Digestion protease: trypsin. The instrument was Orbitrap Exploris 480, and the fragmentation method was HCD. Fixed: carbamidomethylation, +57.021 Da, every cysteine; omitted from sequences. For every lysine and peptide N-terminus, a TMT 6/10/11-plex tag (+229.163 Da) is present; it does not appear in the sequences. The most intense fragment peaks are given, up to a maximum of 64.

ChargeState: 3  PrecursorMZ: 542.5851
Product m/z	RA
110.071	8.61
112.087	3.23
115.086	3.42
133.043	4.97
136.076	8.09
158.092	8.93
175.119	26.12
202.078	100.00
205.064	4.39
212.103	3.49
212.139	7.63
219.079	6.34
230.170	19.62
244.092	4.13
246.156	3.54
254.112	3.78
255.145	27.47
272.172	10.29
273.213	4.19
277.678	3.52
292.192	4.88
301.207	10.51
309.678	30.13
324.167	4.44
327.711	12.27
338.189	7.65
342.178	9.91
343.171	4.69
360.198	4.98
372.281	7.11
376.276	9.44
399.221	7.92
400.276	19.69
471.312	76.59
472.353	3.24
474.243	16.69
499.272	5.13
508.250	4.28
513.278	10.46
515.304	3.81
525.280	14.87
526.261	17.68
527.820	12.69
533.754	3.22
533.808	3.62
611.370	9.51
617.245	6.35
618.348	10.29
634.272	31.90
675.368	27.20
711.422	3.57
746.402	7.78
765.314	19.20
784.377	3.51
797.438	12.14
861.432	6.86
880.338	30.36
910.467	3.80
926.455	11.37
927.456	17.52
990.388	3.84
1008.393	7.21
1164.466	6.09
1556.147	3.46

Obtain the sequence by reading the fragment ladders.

The precursor has m/z 542.5851 and charge 3+, which gives a neutral mass of 1624.733 Da.

y ladder as read from the C-terminus, with water plus a proton (19.018) as the base:
y1 175.119: +156.101 = R
y2 246.156: +71.037 = A
y3 360.198: +114.042 = N
y4 474.243: +114.045 = N
y5 634.272: +160.029 = C(+57.02)
y6 765.314: +131.042 = M
y7 880.338: +115.024 = D
y? 1008.393: +128.055 = a gap that could be Q, or A + G
From the last y ion to the whole peptide (MH+): 617.35 = a stretch that the mass alone does not identify

Reading the b ions from the N-terminus, with a proton (1.007) as the start:
b1 301.207: +300.200 = A with the terminal +229.16
b2 400.276: +99.069 = V
b3 471.312: +71.036 = A
b4 618.348: +147.036 = M(+15.99)
b5 675.368: +57.020 = G
b6 746.402: +71.034 = A
b7 861.432: +115.030 = D

Answer: the peptide is AVAM[Oxidation]GADMCNNAR, with calculated mass 1624.732 Da.

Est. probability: 0.99
Identified fragments:
175.119	y1 +R
246.156	y2 +A
360.198	y3 +N
474.243	y4 +N
634.272	y5 +C
765.314	y6 +M
880.338	y7 +D
1008.393	y9 +GA
301.207	b1 +A
400.276	b2 +V
471.312	b3 +A
618.348	b4 +M[Oxidation]
675.368	b5 +G
746.402	b6 +A
861.432	b7 +D
158.092	y1-NH3
343.171	y3-NH3
617.245	y5-NH3
990.388	y9-H2O
611.370	b5-CH4SO
797.438	b7-CH4SO
273.213	a1
372.281	a2
205.064	int M[Oxidation]G
219.079	int AM[Oxidation]
244.092	int GAD
112.087	R-NH3 immonium
133.043	C(cam) immonium
230.170	intact tag